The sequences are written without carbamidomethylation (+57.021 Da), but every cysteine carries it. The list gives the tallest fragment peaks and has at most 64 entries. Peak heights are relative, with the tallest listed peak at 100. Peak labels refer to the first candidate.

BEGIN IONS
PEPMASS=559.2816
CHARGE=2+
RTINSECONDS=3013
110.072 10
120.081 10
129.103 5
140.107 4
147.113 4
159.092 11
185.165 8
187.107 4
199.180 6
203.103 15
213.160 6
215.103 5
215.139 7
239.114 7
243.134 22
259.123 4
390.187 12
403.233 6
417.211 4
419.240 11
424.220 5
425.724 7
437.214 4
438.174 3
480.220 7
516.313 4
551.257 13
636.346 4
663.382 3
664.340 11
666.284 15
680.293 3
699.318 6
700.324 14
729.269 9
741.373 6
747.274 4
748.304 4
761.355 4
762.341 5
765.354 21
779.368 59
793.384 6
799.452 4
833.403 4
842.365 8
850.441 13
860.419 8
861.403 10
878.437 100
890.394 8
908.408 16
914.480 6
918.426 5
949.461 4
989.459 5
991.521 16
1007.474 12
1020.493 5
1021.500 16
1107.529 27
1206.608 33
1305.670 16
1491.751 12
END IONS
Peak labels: y1 +K = 147.11; y4 +M(ox)DA = 480.22; y5 +A = 551.26; y6 +D = 666.28; y7 +L = 779.37; y7^2 = 390.19; y1-18 = 129.10; y7-18 = 761.36; y7-17 = 762.34
Candidates, best first:
- QPILDAM(ox)DAK (98%)
Calculated mass: 1116.5485 Da | Precursor error: +0.1 ppm | Backbone bonds with an ion: 5 of 9 | Precursor neutral mass: 1116.549 Da

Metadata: For digestion, trypsin was used. Recorded on Q Exactive HF.